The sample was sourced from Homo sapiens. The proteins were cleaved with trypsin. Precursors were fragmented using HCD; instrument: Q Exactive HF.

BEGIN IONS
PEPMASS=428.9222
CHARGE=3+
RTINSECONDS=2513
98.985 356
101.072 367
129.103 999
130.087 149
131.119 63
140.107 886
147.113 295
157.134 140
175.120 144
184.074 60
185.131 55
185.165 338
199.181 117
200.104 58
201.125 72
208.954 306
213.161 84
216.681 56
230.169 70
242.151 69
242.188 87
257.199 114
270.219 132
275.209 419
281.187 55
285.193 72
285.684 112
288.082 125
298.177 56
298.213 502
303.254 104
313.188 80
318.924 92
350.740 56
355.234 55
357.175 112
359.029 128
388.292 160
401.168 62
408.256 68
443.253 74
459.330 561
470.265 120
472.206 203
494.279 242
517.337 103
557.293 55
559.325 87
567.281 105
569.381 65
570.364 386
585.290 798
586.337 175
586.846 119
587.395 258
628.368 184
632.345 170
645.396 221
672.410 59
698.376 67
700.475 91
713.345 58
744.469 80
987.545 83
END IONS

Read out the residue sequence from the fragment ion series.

Neutral precursor mass: 1283.745 Da, from m/z 428.9222 at charge 3+.

y-ion series, C-terminus onward, starting at 19.018 (water plus a proton):
y1 147.113: +128.095 = K
y2 275.209: +128.096 = K
y3 388.292: +113.083 = L/I
y4 459.330: +71.038 = A
y5 587.395: +128.065 = Q
y6 700.475: +113.080 = L/I
y(n) 987.545: +287.070 = residues not identified by this step
Whole peptide (MH+) minus the last y ion: 297.21 = residues not identified by this step

b ions in order from the N-terminus, measured from a proton (1.007):
b(n) 298.213: +297.206 = residues not identified by this step
b(n) 355.234: +57.021 = G
b(n) 470.265: +115.031 = D
b(n) 585.290: +115.025 = D
b(n) 698.376: +113.086 = L/I

These steps get as far as <gap 297.206>GDDLQALKK, leaving the gaps open. Leu and Ile weigh the same, so both are written L.

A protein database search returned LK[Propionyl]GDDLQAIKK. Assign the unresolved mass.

297.206: LK[Propionyl], 297.205 by calculation
Total: 1283.745 Da calculated, 1283.745 Da from the precursor.

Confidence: 0.85
Matched peaks: 147.11 y1, 275.21 y2, 388.29 y3, 459.33 y4, 230.17 y4 2+, 587.40 y5, 700.48 y6, 350.74 y6 2+, 408.26 y7 2+, 987.55 y9, 494.28 y9 2+, 586.34 y10 2+, 298.21 b2, 355.23 b3, 470.27 b4, 585.29 b5, 698.38 b6, 129.10 y1-H2O, 130.09 y1-NH3, 257.20 y2-H2O, 570.36 y5-NH3, 285.68 y5-NH3 2+, 281.19 b2-NH3, 567.28 b5-H2O, 270.22 a2, 557.29 a5, 157.13 AI-CO internal, 185.13 AI internal, 200.10 QA internal, 242.15 K[Propionyl]G internal, 242.19 IK internal, 288.08 GDD internal, 313.19 LQA internal, 357.18 K[Propionyl]GD internal, 401.17 GDDL internal, 472.21 K[Propionyl]GDD internal, 101.07 immonium Q